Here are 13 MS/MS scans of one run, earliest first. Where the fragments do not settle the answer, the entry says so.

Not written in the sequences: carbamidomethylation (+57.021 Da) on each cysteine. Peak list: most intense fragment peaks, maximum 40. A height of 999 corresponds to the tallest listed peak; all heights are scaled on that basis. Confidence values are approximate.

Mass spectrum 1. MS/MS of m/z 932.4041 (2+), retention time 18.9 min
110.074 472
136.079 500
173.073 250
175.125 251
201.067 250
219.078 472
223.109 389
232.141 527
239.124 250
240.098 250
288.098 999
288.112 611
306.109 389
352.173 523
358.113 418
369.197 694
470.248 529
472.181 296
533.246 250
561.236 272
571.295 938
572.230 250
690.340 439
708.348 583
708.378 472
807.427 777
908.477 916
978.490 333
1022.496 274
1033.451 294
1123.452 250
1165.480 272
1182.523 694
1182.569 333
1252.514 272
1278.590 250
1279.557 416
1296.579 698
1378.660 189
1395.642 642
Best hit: MSSYVNCNTVHTTHGR
Estimated confidence: 0.99
Runners-up: none in contention
Elemental formula: C75H118N26O26S2
Mass error: -11.6 ppm
Stretches of unproven order: M1-S2, G15-R16
What each peak is:
b3-H2O	288.10
y5	571.30
y8	908.48
y7	807.43
y11	1296.58
y3	369.20
y10	1182.52
y12	1395.64
y6	708.35
y4	470.25
y2	232.14
y3-NH3	352.17
immonium H	110.07
b2	219.08
y6-H2O	690.34
y11-NH3	1279.56
b3	306.11
y9	1022.50
b2-H2O	201.07
y11-H2O	1278.59

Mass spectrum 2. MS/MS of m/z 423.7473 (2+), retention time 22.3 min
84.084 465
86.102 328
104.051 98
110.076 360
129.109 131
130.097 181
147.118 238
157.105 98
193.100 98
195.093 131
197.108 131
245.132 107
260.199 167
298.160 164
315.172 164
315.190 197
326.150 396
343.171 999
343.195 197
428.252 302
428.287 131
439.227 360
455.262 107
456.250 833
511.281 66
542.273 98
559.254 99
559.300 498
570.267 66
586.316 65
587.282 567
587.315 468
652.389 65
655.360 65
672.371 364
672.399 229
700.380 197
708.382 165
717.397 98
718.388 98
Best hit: RGELMLK
Estimated confidence: 0.75
Runners-up: none in contention
What each peak is:
b3	343.17
b4	456.25
b3-NH3	326.15
y6-H2O	672.37
b4-NH3	439.23
b6	700.38
y2	260.20
a3	315.17
immonium M	104.05
b5-NH3	570.27

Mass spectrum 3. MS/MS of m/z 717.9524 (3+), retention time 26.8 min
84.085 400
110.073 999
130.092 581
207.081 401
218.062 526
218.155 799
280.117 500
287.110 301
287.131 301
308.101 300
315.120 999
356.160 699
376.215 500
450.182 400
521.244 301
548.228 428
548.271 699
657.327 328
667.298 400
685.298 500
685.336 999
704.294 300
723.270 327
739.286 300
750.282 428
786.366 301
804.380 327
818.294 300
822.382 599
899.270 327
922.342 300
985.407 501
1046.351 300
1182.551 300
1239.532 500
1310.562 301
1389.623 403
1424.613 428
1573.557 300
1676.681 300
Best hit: DSPGCFNAGNM(+15.99)YHHGDGATK
Estimated confidence: 0.60
Runners-up: none in contention
What each peak is:
immonium H	110.07
y7	685.34
y6	548.27
y8	822.38
y4	376.22
y8-H2O	804.38

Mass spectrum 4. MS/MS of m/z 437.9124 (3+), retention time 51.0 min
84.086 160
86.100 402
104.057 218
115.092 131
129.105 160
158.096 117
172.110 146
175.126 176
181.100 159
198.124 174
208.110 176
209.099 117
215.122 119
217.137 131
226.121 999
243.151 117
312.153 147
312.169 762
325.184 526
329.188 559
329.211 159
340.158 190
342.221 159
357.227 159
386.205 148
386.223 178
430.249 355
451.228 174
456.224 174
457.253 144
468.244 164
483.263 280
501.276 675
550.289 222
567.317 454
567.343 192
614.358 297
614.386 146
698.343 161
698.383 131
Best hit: KNPQVMIATPGR
Estimated confidence: 0.90
Runners-up: none in contention
Elemental formula: C56H98N18O16S
Mass error: +1.9 ppm
Stretches of unproven order: K1-V5, P10-R12
What each peak is:
b2-NH3	226.12
y3-NH3	312.17
y5	501.28
y3	329.19
internal PQV	325.18
b5	567.32
y4	430.25
y6	614.36
y5-H2O	483.26
b5-NH3	550.29
internal NPQ	340.16
b4-NH3	451.23
internal PQVM	456.22

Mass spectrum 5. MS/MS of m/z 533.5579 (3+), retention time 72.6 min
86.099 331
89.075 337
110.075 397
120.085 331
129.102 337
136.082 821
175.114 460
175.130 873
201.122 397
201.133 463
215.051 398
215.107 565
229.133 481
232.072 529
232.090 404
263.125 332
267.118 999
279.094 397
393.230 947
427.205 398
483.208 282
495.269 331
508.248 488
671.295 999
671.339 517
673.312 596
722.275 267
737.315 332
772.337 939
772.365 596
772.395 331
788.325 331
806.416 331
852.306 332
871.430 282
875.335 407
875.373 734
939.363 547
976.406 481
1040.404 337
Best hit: ACVDLTSDYM(+15.99)HDR
Estimated confidence: 0.90
Runners-up: none in contention
Elemental formula: C64H99N19O25S2
Mass error: +1.1 ppm
Stretches of unproven order: A1-C2, V3-L5, S7-D8, Y9-M10, H11-R13
What each peak is:
y7	939.36
b2	232.07
y3	427.21
y8	1040.40
y5	737.32
immonium L/I	86.10

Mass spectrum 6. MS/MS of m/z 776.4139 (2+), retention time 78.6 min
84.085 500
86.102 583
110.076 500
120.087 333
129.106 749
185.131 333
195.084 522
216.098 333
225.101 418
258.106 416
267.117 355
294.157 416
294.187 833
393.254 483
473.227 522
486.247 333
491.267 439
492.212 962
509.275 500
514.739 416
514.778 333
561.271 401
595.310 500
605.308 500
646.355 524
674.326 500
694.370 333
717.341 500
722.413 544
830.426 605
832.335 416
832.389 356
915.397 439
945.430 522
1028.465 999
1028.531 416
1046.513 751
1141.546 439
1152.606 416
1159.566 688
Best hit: IAQSHHGVDTLVFK
Estimated confidence: 0.99
Runners-up: none in contention
Elemental formula: C70H110N20O20
Mass error: -4.7 ppm
Stretches of unproven order: I1-A2, Q3-S4, G7-V8, F13-K14
What each peak is:
y2	294.19
b10	1046.51
b11	1159.57
b8	830.43
y6	722.41
b9^2	473.23
b6	674.33
y3	393.25
internal HGV	294.16
b10-H2O^2	514.74
y10	1152.61
b2	185.13
b13-H2O^2	694.37

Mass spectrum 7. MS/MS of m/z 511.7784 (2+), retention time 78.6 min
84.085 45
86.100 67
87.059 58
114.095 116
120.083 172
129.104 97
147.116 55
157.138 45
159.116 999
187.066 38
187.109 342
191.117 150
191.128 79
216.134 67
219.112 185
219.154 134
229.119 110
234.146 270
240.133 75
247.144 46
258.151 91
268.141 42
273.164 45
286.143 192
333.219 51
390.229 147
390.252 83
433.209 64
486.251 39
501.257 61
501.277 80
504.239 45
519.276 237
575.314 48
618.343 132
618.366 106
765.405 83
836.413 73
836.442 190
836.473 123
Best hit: SVAFVEGVSK
Estimated confidence: 0.99
Runners-up: none in contention
Elemental formula: C46H75N11O15
Mass error: -2.1 ppm
Stretches of unproven order: S1-V2
What each peak is:
b2	187.11
y2	234.15
y5	519.28
y8	836.44
immonium F	120.08
y4	390.23
y6	618.34
y7	765.41
b3-H2O	240.13
y2-H2O	216.13
internal FVEG	433.21
y5-H2O	501.26
y1	147.12
y3	333.22

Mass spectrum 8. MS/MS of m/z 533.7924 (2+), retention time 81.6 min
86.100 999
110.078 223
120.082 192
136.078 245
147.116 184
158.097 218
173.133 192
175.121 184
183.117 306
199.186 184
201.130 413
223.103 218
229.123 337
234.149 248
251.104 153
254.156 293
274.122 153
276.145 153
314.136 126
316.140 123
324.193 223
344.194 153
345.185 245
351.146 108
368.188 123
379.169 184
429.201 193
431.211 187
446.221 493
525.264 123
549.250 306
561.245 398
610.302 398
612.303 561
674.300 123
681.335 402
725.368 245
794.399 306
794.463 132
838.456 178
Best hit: EVLLSYQSK
Estimated confidence: 0.98
Runners-up: none in contention
Elemental formula: C48H79N11O16
Mass error: -0.4 ppm
Stretches of unproven order: E1-V2, Y6-Q7
What each peak is:
y5	612.30
b2	229.12
y2	234.15
immonium Y	136.08
y3-NH3	345.19
b3-H2O	324.19
y1	147.12
y7	838.46
y3-H2O	344.19
y4	525.26

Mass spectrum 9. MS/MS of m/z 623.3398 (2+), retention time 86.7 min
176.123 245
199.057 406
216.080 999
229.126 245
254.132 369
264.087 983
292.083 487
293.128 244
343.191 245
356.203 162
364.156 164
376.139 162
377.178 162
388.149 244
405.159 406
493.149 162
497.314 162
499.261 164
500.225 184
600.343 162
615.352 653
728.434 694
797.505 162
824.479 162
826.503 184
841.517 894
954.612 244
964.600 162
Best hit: CMILLNRPTK
Estimated confidence: 0.90
Runners-up: none in contention
Elemental formula: C53H96N16O14S2
Mass error: -6.6 ppm
Stretches of unproven order: C1-I3, N6-K10
What each peak is:
y7	841.52
y6	728.43
y5	615.35
b3	405.16
internal LLNR	497.31

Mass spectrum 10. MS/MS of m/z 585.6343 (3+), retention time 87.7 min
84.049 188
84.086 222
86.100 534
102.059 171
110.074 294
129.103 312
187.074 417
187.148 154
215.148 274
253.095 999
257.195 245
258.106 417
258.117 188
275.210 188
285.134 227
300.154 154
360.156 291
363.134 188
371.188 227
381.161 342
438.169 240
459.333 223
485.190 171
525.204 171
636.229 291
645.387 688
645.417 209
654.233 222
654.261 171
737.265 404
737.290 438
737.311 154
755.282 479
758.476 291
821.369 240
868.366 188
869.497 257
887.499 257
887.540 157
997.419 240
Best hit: DHQGSETIEIGEAIKK
Estimated confidence: 0.99
Runners-up: none in contention
Elemental formula: C74H123N21O28
Mass error: -2.0 ppm
Stretches of unproven order: D1-H2, Q3-G4, E6-T7, G11-E12, A13-I14
What each peak is:
b2	253.10
y6	645.39
b7	755.28
b7-H2O	737.29
internal GEA	258.11
y1-H2O	129.10
b6-H2O	636.23
y7	758.48
y8-H2O	869.50
y2-H2O	257.20
b4	438.17
b9	997.42
y4	459.33
y2	275.21
b8	868.37
b5	525.20
internal EIG	300.15

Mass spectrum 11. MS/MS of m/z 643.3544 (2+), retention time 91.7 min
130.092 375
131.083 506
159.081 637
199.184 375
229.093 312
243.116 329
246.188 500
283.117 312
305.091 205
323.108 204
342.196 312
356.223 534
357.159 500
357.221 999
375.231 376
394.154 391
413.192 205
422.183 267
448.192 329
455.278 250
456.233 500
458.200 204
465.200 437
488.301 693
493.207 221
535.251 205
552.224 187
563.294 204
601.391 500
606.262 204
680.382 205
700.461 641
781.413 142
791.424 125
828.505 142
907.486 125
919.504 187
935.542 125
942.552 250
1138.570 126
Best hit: SAANNQVLIEVK
Estimated confidence: 0.99
Runners-up: none in contention
Elemental formula: C55H96N16O19
Mass error: -7.4 ppm
Stretches of unproven order: S1-N4, E10-K12
What each peak is:
y4	488.30
y6	700.46
a2	131.08
y5	601.39
y3	375.23
y8	942.55
b5	458.20
y7	828.51

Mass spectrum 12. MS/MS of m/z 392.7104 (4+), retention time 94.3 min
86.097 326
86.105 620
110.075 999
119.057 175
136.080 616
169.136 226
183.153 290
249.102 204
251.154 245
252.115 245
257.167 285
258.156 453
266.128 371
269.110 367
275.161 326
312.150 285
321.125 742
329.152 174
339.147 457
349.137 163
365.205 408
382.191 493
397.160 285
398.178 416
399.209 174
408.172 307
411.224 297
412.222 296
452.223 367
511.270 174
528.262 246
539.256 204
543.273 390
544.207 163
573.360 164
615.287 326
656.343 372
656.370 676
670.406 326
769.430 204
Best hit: SSNHLYPILMHQK
Estimated confidence: 0.90
Runners-up: none in contention
Elemental formula: C70H110N20O19S
Mass error: +9.4 ppm
Stretches of unproven order: S1-L5, Y6-P7, M10-K13
What each peak is:
y4	543.27
y5	656.34
immonium L/I	86.10
b5	539.26
y6	769.43

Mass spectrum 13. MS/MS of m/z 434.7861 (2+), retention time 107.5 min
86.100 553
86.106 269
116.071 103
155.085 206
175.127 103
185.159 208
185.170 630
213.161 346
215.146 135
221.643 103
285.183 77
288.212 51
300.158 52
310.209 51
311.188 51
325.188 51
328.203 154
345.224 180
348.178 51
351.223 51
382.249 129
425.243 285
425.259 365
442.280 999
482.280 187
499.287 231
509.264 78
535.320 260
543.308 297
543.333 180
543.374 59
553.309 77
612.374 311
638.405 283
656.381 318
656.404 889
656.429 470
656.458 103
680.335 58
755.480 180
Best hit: LVITPGLR
Estimated confidence: 0.35
Runners-up: LVITPGIR (0.30); LVLTPGLR (0.30)
The I/L forms fit the peaks equally well.
What each peak is for the leading candidate:
y4	442.28
y6	656.40
b2	213.16
y6-H2O	638.41
y3	345.22
y5	543.33
y7	755.48
y3-NH3	328.20
y4^2	221.64

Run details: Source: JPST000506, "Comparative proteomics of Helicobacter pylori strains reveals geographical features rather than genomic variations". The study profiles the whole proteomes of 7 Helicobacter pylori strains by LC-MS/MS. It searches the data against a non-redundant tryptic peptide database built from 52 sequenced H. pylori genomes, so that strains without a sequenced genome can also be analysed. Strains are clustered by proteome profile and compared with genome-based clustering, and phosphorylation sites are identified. Sample details: organism: Helicobacter pylori. The peptides result from digestion with trypsin.